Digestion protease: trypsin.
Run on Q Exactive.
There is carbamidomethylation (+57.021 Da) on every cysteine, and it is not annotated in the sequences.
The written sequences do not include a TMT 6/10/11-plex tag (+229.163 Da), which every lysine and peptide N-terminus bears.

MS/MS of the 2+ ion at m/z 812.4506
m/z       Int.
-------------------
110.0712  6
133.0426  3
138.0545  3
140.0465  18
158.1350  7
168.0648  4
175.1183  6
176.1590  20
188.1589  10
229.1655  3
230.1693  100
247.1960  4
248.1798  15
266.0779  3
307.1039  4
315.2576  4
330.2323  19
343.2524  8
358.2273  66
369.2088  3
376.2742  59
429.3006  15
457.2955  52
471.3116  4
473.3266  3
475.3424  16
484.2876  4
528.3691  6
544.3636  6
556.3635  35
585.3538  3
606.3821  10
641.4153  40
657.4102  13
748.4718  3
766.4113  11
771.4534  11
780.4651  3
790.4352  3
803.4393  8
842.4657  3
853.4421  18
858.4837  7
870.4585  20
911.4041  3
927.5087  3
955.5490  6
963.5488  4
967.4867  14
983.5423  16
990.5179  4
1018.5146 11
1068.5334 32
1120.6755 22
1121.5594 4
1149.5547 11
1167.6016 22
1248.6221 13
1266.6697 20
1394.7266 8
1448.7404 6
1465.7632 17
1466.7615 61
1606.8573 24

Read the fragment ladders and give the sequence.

For precursor m/z 812.4506 and charge 2+: neutral mass 1622.887 Da.

y series, C-terminal residue first, counted from water plus a proton (19.018):
y1 376.2742: +357.2564 = K(+229.16)
y2 475.3424: +99.0682 = V
y3 606.3821: +131.0397 = M
y4 766.4113: +160.0292 = C(+57.02)
y5 853.4421: +87.0308 = S
y6 967.4867: +114.0446 = N
y7 1068.5334: +101.0467 = T
y8 1167.6016: +99.0682 = V
y9 1266.6697: +99.0681 = V
Subtract the last y ion from the whole peptide (MH+): 357.22 = Q with the terminal +229.16

Beginning at a proton (1.007), read the b ions from the N-terminus:
b1 358.2273: +357.2200 = Q with the terminal +229.16
b2 457.2955: +99.0682 = V
b3 556.3635: +99.0680 = V
b4 657.4102: +101.0467 = T
b5 771.4534: +114.0432 = N
b6 858.4837: +87.0303 = S
b7 1018.5146: +160.0309 = C(+57.02)
b8 1149.5547: +131.0401 = M
b9 1248.6221: +99.0674 = V
MH+ less water exceeds the last b ion by 357.26, corresponding to K(+229.16)

The peptide comes out as QVVTNSCMVK, calculated mass 1622.889 Da.

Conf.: high, 99%
Fragment ions: immonium C(cam) at 133.0426, tag ion at 230.1693, a1 at 330.2323, b1 at 358.2273, y1 at 376.2742, a2 at 429.3006, b2 at 457.2955, y2 at 475.3424, a3 at 528.3691, b3 at 556.3635, y3 at 606.3821, b4 at 657.4102, y4 at 766.4113, b5 at 771.4534, precursor-H2O++ at 803.4393, y5 at 853.4421, b6 at 858.4837, y6 at 967.4867, a7 at 990.5179, b7 at 1018.5146, y7 at 1068.5334, a8 at 1121.5594, b8 at 1149.5547, y8 at 1167.6016, b9 at 1248.6221, y9 at 1266.6697